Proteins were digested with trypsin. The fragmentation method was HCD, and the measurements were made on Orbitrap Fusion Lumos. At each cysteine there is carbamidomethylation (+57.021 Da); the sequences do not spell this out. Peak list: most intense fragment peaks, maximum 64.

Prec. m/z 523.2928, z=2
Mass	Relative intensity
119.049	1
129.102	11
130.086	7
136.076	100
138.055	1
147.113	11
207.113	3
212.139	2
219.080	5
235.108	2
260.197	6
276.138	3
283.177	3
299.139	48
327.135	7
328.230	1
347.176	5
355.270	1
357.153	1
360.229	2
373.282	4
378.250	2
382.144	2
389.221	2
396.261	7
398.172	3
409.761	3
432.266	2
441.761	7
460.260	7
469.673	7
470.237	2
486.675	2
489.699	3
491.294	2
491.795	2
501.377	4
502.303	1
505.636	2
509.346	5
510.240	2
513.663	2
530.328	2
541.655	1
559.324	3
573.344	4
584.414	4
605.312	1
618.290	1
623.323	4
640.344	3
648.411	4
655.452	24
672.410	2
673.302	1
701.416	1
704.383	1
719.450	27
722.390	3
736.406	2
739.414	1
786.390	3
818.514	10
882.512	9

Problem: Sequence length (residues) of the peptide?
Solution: 8 residues long.

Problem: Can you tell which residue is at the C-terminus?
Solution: Lysine, symbol K.

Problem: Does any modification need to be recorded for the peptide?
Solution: Yes, it carries oxidation on M4.

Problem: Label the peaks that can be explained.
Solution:
mz,ion
147.113,y1+ +K
260.197,y2+ +L
373.282,y3+ +I
501.377,y4+ +K
648.411,y5+ +M[+15.9949]
719.450,y6+ +A
360.229,y6++
882.512,y7+ +Y
441.761,y7++
327.135,b2+ +YY
398.172,b3+ +A
673.302,b5+ +M[+15.9949]K
786.390,b6+ +I
129.102,y1-H2O+
130.086,y1-NH3+
355.270,y3-H2O+
584.414,y5-CH4SO+
655.452,y6-CH4SO+
328.230,y6-CH4SO++
818.514,y7-CH4SO+
409.761,y7-CH4SO++
722.390,b6-CH4SO+
299.139,a2+
491.294,precursor-CH4SO++
207.113,internal-YA-CO
219.080,internal-AM[+15.9949]
235.108,internal-YA
276.138,internal-M[+15.9949]K
347.176,internal-AM[+15.9949]K
382.144,internal-YAM[+15.9949]
389.221,internal-M[+15.9949]KI
460.260,internal-AM[+15.9949]KI
502.303,internal-M[+15.9949]KIL
510.240,internal-YAM[+15.9949]K
136.076,Imm-Y
491.795,precursor-CH4SO++ 13C

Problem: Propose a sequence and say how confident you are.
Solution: YYAM[+15.9949]KILK, 99%